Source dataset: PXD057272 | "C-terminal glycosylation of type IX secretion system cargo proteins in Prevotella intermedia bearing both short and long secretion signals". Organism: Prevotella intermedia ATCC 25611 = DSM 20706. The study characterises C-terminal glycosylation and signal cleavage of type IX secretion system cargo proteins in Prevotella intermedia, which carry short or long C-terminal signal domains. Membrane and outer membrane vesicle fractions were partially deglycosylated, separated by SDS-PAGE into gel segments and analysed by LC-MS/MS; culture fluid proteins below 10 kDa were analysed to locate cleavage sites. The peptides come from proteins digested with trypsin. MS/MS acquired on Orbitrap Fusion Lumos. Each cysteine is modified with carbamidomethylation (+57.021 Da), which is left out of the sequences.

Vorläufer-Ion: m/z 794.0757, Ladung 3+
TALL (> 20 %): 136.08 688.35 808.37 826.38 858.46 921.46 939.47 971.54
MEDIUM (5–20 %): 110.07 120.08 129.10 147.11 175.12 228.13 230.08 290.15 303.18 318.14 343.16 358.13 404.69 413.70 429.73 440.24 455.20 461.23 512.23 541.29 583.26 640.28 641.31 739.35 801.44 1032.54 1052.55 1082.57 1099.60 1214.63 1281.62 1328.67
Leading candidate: [+26.0157]-QYHGAGVSILNDQIGLFTHQR, probability 0.90
PTMs: an acetaldehyde adduct on the N-terminus | Precursor mass error: -1.3 ppm | Explained intensity: 96% | Bond coverage: 19 of 20 | Measured neutral mass: 2379.205 Da
Matched peaks:
  175.12 y1
  303.18 y2
  440.24 y3
  541.29 y4
  688.35 y5
  801.44 y6
  858.46 y7
  429.73 y7++
  971.54 y8
  1099.60 y9
  1214.63 y10
  1328.67 y11
  318.14 b2
  455.20 b3
  512.23 b4
  583.26 b5
  640.28 b6
  739.35 b7
  826.38 b8
  413.70 b8++
  939.47 b9
  1052.55 b10
  1281.62 b12
  641.31 b12++
  1082.57 y9-NH3
  808.37 b8-H2O
  404.69 b8-H2O++
  921.46 b9-H2O
  461.23 b9-H2O++
  290.15 a2
  228.13 int LN
  230.08 int ND
  343.16 int LND
  358.13 int NDQ
  110.07 imm(H)
  120.08 imm(F)
  136.08 imm(Y)